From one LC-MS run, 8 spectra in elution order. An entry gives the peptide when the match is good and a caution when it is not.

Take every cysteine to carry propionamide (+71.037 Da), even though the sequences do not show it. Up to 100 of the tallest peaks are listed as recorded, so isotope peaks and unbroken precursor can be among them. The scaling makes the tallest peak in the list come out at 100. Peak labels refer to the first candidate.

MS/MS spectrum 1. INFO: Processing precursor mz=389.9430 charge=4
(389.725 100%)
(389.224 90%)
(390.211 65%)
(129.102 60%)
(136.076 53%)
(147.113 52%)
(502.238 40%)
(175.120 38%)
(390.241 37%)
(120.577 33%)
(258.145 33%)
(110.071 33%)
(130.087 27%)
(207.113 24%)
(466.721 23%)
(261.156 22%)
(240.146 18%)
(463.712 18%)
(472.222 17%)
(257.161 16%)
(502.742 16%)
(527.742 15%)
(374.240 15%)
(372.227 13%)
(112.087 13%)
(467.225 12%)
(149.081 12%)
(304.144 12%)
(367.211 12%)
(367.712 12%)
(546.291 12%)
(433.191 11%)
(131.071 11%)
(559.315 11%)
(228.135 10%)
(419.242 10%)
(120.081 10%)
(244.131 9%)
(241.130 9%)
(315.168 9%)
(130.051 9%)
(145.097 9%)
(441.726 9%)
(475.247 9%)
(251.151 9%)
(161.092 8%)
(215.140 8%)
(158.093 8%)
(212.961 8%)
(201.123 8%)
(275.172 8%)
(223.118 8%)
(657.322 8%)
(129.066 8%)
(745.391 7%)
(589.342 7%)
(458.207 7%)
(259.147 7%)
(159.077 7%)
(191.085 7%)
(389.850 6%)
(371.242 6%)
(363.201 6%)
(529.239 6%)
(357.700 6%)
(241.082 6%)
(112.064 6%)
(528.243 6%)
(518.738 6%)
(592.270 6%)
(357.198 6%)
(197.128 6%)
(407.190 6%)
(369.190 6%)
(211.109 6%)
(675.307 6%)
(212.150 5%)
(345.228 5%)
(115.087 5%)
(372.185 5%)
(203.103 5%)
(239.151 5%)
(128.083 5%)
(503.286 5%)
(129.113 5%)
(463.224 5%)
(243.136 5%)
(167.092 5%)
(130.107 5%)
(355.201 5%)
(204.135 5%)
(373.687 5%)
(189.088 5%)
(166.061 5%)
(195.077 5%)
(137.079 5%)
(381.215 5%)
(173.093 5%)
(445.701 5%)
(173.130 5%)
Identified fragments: 147.113 is y1, 275.172 is y2, 374.240 is y3, 503.286 is y4, 745.391 is y6, 441.726 is y7^2, 304.144 is b2, 433.191 is b3, 675.307 is b5, 463.712 is b7^2, 527.742 is b8^2, 592.270 is b9^2, 129.102 is y1-18, 130.087 is y1-17, 257.161 is y2-18, 258.145 is y2-17, 243.136 is y4-18^2, 240.146 is b2-64, 369.190 is b3-64, 518.738 is b8-18^2, 129.113 is a1, 110.071 is Imm-H, 112.087 is Imm-R-17, 259.147 is y2-17+i, 528.243 is b8^2+i
Proposed peptide: RM[Oxidation]EELHNQEVQK (confidence 99%)
Theoretical neutral mass: 1555.7413 Da

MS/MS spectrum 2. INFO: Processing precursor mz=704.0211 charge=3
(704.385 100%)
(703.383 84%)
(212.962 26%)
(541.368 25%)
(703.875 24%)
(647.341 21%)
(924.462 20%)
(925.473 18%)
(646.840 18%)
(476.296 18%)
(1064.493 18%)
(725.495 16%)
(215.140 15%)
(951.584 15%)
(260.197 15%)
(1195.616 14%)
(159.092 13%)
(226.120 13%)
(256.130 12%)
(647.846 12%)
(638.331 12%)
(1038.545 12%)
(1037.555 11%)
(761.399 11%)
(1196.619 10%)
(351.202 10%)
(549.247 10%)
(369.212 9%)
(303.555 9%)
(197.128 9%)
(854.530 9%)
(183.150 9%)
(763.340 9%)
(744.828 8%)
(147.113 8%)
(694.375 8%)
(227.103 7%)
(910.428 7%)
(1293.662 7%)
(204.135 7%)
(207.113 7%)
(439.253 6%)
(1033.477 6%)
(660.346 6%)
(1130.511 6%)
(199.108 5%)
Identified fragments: 147.113 is y1, 260.197 is y2, 541.368 is y5, 725.495 is y7, 854.530 is y8, 951.584 is y9, 476.296 is y9^2, 215.140 is a2
Proposed peptide: ELESM[Oxidation]HQGGSSPEALPALLK (confidence 90%)
Theoretical neutral mass: 2109.0412 Da
Likely also present: LPGTIYTAAEEIK (2+), giving 369.212 is b4, 761.399 is y7, 924.462 is y8, 1037.555 is y9, 1195.616 is y11

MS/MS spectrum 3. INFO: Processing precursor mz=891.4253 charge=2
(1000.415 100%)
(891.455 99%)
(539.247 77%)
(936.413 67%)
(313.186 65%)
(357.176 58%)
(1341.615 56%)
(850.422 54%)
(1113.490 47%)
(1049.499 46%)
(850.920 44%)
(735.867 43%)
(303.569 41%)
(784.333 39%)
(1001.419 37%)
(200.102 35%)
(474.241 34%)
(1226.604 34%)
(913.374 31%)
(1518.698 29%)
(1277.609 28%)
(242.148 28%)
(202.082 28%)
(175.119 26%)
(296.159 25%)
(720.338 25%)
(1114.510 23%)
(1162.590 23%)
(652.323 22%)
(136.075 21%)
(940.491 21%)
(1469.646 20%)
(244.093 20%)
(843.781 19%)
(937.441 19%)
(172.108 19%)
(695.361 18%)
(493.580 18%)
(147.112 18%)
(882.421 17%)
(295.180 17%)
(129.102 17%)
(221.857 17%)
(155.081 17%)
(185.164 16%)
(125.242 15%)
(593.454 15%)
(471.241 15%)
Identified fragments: 175.119 is y1, 474.241 is y5, 784.333 is y7, 913.374 is y8, 1000.415 is y9, 1113.490 is y10, 1226.604 is y11, 1341.615 is y12, 1469.646 is y13, 200.102 is b2, 313.186 is b3, 720.338 is y7-64, 936.413 is y9-64, 1049.499 is y10-64, 1277.609 is y12-64, 295.180 is b3-18, 296.159 is b3-17, 539.247 is b5-17, 652.323 is b6-17, 172.108 is a2, 882.421 is precursor-18^2, 242.148 is internal LQ, 244.093 is internal QD, 357.176 is internal LQD, 136.075 is Imm-Y, 1001.419 is y9+i
Proposed peptide: QALQDLLSEYM[Oxidation]GNAGR (confidence 99%)
Theoretical neutral mass: 1780.8414 Da

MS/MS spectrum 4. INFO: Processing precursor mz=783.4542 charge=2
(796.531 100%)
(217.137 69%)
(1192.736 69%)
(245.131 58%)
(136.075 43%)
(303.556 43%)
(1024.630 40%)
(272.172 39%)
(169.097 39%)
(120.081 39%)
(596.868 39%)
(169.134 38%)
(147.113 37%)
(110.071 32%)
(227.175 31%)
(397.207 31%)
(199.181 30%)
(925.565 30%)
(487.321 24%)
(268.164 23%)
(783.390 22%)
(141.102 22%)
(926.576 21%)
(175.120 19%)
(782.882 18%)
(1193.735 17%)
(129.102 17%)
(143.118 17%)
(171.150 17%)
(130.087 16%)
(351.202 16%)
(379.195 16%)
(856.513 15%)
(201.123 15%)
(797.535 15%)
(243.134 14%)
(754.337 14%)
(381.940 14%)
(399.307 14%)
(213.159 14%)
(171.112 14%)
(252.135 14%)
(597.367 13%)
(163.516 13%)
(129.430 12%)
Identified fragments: 147.113 is y1, 487.321 is y4, 796.531 is y7, 925.565 is y8, 1024.630 is y9, 1192.736 is y11, 596.868 is y11^2, 245.131 is b2, 129.102 is y1-18, 130.087 is y1-17, 217.137 is a2, 141.102 is internal PA-28, 143.118 is internal AV-28, 169.097 is internal PA, 171.112 is internal AV, 213.159 is internal LV, 268.164 is internal PAV, 397.207 is internal EPAV, 597.367 is y11^2+i, 797.535 is y7+i, 926.576 is y8+i, 1193.735 is y11+i
Proposed peptide: LMEPAVEPLVQVLK (confidence 99%)
Theoretical neutral mass: 1564.8899 Da

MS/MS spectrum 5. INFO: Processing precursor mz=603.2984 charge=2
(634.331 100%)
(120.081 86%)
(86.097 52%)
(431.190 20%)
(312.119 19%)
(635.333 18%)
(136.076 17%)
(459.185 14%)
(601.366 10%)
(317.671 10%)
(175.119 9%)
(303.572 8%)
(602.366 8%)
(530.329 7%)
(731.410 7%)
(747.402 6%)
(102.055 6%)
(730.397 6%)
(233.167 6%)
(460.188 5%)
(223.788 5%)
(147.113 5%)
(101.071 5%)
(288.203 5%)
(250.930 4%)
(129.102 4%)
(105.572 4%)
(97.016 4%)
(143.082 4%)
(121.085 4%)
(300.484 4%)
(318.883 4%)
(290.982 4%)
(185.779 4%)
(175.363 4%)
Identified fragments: 175.119 is y1, 634.331 is y6, 317.671 is y6^2, 747.402 is y7, 312.119 is b3, 459.185 is b4, 730.397 is y7-17, 431.190 is a4, 86.097 is Imm-L/I, 101.071 is Imm-Q, 102.055 is Imm-E, 120.081 is Imm-F, 121.085 is Imm-F+i, 460.188 is b4+i, 635.333 is y6+i
Proposed peptide: [Gln->pyro-Glu]-QEAFIPFSAGR (confidence 75%)

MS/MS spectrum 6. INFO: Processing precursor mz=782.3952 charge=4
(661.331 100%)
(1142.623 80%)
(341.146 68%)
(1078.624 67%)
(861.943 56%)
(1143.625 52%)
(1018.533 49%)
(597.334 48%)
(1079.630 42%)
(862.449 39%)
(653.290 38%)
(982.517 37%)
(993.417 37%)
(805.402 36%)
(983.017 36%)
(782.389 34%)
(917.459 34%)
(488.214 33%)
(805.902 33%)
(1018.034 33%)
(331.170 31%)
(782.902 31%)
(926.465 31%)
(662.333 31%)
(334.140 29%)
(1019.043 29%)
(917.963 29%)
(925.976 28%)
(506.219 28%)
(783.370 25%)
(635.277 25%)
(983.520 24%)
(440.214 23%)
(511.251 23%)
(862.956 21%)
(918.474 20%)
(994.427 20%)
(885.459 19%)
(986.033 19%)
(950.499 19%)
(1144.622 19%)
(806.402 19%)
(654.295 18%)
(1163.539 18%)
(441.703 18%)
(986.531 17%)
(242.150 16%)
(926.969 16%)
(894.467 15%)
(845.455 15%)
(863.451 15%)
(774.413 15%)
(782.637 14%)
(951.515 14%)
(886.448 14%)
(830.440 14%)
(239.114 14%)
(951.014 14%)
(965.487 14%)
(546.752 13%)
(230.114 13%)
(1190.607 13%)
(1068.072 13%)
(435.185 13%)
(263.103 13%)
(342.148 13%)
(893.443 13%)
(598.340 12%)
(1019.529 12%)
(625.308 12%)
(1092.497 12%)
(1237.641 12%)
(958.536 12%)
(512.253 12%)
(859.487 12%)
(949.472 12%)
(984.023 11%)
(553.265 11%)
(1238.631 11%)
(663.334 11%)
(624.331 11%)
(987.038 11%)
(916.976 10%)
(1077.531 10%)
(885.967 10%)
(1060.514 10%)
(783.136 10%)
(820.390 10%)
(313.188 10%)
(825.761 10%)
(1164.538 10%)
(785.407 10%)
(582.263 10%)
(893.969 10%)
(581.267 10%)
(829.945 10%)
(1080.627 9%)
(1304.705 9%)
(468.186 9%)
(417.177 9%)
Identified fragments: 661.331 is y5, 331.170 is y5^2, 774.413 is y6, 845.455 is y7, 958.536 is y8, 1142.623 is y10, 805.402 is y14^2, 861.943 is y15^2, 925.976 is y16^2, 982.517 is y17^2, 1018.034 is y18^2, 1237.641 is y22^2, 435.185 is b4, 506.219 is b5, 653.290 is b6, 993.417 is b9, 1092.497 is b10, 1163.539 is b11, 597.334 is y5-64, 1078.624 is y10-64, 829.945 is y15-64^2, 893.969 is y16-64^2, 916.976 is y16-18^2, 917.459 is y16-17^2, 986.033 is y18-64^2, 417.177 is b4-18, 488.214 is b5-18, 635.277 is b6-18, 782.389 is precursor^4, 239.114 is internal TH, 242.150 is internal IQ, 263.103 is internal FD, 313.188 is internal AIQ, 334.140 is internal AFD, 341.146 is internal PDQ, 440.214 is internal PDQV, 468.186 is internal NDTH, 511.251 is internal PDQVA, 624.331 is internal PDQVAI, 342.148 is internal PDQ+i, 512.253 is internal PDQVA+i, 598.340 is y5-64+i, 654.295 is b6+i, 662.333 is y5+i, 663.334 is y5+2i, 782.637 is precursor^4+i, 805.902 is y14^2+i, 806.402 is y14^2+2i, 830.440 is y15-64^2+i, 862.449 is y15^2+i, 862.956 is y15^2+2i, 863.451 is y15^2+3i, 894.467 is y16-64^2+i, 917.963 is y16-17^2+i, 983.017 is y17^2+i, 983.520 is y17^2+2i, 984.023 is y17^2+3i, 986.531 is y18-64^2+i, 987.038 is y18-64^2+2i, 994.427 is b9+i, 1018.533 is y18^2+i, 1019.043 is y18^2+2i, 1079.630 is y10-64+i, 1080.627 is y10-64+2i, 1143.625 is y10+i, 1144.622 is y10+2i, 1164.538 is b11+i
Proposed peptide: TAFDAFPDQVAIQLNDTHPSLAIPELM[Oxidation]R (confidence 99%)
Theoretical neutral mass: 3125.5492 Da

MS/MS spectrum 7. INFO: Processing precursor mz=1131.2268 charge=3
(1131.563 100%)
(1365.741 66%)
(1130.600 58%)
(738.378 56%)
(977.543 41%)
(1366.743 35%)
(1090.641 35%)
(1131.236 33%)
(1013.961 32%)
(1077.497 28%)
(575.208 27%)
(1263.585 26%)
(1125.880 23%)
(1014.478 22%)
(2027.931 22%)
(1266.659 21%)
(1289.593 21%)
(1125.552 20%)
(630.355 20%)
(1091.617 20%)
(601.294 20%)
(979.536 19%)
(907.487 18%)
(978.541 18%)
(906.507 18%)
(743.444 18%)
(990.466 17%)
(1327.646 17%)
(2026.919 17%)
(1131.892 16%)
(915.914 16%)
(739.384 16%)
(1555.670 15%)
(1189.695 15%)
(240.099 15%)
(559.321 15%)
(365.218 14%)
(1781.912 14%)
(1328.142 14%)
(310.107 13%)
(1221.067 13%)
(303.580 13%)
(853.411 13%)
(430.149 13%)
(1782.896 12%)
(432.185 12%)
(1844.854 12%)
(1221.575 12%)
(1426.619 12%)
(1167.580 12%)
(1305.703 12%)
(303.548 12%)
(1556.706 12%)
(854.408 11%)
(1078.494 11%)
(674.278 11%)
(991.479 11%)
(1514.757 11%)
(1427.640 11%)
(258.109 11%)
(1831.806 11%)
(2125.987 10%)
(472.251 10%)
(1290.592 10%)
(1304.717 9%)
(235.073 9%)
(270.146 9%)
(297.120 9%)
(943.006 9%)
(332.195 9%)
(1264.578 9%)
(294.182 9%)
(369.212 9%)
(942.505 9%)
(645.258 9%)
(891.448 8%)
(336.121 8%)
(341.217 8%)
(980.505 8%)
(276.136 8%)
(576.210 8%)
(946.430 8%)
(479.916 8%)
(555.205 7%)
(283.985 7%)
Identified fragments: 294.182 is y2, 365.218 is y3, 738.378 is y6, 853.411 is y7, 990.466 is y8, 1077.497 is y9, 1263.585 is y10, 1426.619 is y11, 1555.670 is y12, 915.914 is y14^2, 2026.919 is y16, 1013.961 is y16^2, 2125.987 is y17, 1221.067 is y20^2, 1289.593 is y21^2, 1167.580 is b11, 1266.659 is b12, 1365.741 is b13, 1327.646 is b23^2, 270.146 is b3-18, 369.212 is b4-18, 1125.552 is precursor-17^3, 258.109 is internal QE, 341.217 is internal LLN, 472.251 is internal PVFQ, 601.294 is internal PVFQE, 739.384 is y6+i, 854.408 is y7+i, 1078.494 is y9+i, 1125.880 is precursor-17^3+i, 1221.575 is y20^2+i, 1264.578 is y10+i, 1328.142 is b23^2+i, 1366.743 is b13+i, 2027.931 is y16+i
Proposed peptide: LSSVLLNSHTDVVPVFQEYWSHDPFEAFK (confidence 99%)
Theoretical neutral mass: 3390.6561 Da

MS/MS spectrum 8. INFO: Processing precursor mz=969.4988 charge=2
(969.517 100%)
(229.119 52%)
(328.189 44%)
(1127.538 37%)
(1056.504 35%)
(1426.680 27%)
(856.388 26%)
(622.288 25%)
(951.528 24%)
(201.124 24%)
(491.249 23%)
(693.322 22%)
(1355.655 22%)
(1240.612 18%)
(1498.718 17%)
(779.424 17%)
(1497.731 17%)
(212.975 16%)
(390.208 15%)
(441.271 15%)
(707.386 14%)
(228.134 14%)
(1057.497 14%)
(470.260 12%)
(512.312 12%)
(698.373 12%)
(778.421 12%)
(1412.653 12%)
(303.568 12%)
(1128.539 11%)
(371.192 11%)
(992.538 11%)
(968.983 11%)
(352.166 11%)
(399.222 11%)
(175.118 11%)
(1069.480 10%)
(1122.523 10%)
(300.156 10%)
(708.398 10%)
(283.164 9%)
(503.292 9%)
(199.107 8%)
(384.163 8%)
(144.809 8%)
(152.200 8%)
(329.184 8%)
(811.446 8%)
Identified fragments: 491.249 is y4, 622.288 is y5, 693.322 is y6, 856.388 is y7, 1056.504 is y9, 1127.538 is y10, 1240.612 is y11, 1355.655 is y12, 1426.680 is y13, 1497.731 is y14, 229.119 is b2, 328.189 is b3, 441.271 is b4, 512.312 is b5, 698.373 is b7, 811.446 is b8, 951.528 is b10-18, 201.124 is a2, 300.156 is internal ADL, 371.192 is internal LAAD, 1128.539 is y10+i
Proposed peptide: DLVLAADLASLYAMTQDK (confidence 99%)
Theoretical neutral mass: 1936.9816 Da

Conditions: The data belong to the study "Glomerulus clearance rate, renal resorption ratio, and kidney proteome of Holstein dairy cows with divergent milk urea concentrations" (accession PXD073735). Sample organism: Bos taurus. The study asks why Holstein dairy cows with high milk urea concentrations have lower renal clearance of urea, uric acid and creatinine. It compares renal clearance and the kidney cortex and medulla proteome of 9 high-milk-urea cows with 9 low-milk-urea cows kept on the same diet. Proteolysis was carried out with trypsin. Spectra from Q Exactive HF.